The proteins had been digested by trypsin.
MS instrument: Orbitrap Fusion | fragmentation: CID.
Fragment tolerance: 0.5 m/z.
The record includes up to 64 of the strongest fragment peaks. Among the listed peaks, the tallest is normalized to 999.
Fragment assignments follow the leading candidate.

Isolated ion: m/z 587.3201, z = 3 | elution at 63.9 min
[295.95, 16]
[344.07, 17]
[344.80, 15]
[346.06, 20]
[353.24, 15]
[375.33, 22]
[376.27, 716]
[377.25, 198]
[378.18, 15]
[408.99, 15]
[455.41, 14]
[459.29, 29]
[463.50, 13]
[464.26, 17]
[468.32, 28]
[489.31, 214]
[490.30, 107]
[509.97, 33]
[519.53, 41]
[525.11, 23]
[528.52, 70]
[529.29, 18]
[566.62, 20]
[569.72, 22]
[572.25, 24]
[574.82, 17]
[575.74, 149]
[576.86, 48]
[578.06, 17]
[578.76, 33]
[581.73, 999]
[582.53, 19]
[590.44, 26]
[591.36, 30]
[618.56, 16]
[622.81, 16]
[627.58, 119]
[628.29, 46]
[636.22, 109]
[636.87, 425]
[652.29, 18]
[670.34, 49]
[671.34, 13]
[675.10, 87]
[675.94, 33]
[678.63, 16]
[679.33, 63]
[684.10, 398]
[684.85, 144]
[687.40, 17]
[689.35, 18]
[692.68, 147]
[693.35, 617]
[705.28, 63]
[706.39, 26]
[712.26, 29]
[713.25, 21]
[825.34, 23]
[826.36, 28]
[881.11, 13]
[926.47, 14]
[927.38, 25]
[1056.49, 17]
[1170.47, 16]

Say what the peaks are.
376.27 = y1 +K[+229.1629]; 489.31 = y2 +L; 590.44 = y3 +T; 705.28 = y4 +D; 468.32 = y6^2 +TE; 525.11 = y7^2 +L; 712.26 = b6; 825.34 = b7 +L; 528.52 = b9^2 +TE; 636.22 = b11^2 +DT; 692.68 = b12^2 +L; 459.29 = y6-H2O^2; 627.58 = b11-H2O^2; 684.10 = b12-H2O^2; 377.25 = y1 M+1; 706.39 = y4 M+1

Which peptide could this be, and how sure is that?
SQHPYVLTEDTLK[+229.1629] (prob. 0.99)

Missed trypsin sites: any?
Zero missed sites.

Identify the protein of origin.
Collagen alpha-3(VI) chain (COL6A3, P12111), residues 1919 to 1931.

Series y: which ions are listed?
y1, y2, y3, y4, y6 and y7.

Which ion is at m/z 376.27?
m/z 376.27 is y1: the last residue (K), charge 1+.